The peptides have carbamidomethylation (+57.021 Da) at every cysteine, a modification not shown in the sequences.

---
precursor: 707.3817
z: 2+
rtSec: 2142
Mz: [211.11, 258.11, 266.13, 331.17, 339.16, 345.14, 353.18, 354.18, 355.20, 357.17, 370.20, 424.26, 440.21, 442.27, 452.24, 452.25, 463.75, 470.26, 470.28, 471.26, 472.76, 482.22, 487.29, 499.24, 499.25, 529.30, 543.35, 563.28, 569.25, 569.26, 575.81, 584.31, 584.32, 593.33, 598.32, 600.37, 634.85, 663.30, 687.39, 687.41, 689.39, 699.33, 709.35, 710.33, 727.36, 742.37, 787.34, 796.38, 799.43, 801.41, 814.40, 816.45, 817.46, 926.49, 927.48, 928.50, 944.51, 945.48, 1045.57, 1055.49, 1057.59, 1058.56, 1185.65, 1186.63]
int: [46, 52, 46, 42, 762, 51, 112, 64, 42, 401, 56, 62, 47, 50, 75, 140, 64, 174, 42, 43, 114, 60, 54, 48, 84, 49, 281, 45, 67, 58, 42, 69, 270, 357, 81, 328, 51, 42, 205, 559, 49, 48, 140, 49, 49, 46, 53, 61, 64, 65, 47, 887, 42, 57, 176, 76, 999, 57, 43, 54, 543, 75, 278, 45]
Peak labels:
* 543.35 = y5
* 600.37 = y6
* 687.41 = y7
* 816.45 = y8
* 944.51 = y9
* 472.76 = y9 2+
* 1057.59 = y10
* 529.30 = y10 2+
* 1185.65 = y11
* 593.33 = y11 2+
* 357.17 = b3
* 470.26 = b4
* 598.32 = b5
* 727.36 = b6
* 814.40 = b7
* 1055.49 = b10
* 799.43 = y8-NH3
* 926.49 = y9-H2O
* 927.48 = y9-NH3
* 463.75 = y9-H2O 2+
* 584.32 = y11-H2O 2+
* 211.11 = b2-H2O
* 339.16 = b3-H2O
* 452.25 = b4-H2O
* 709.35 = b6-H2O
* 710.33 = b6-NH3
* 796.38 = b7-H2O
* 442.27 = a4
* 258.11 = QE internal
* 499.25 = QLQE internal
Candidate sequences: {"EVQLQESGPSLVK": "secure"}
Molecular formula: C61H104N16O22
Monoisotopic mass: 1412.7511 Da
Intensity explained: 78%
Backbone bonds with an ion: 8 of 12
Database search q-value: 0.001
Precursor neutral mass: 1412.749 Da
Stretches of unproven order: E1-V2, P9-S10, L11-K13

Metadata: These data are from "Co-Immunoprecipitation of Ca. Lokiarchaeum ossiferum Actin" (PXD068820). Sample organism: Candidatus Lokiarchaeum ossiferum. The sample: material: formaldehyde-crosslinked cell lysate; treatment: IgG beads (control); extract: immunoprecipitation, on-bead digest. The digesting enzyme was trypsin. Tandem mass spectra were obtained on timsTOF HT.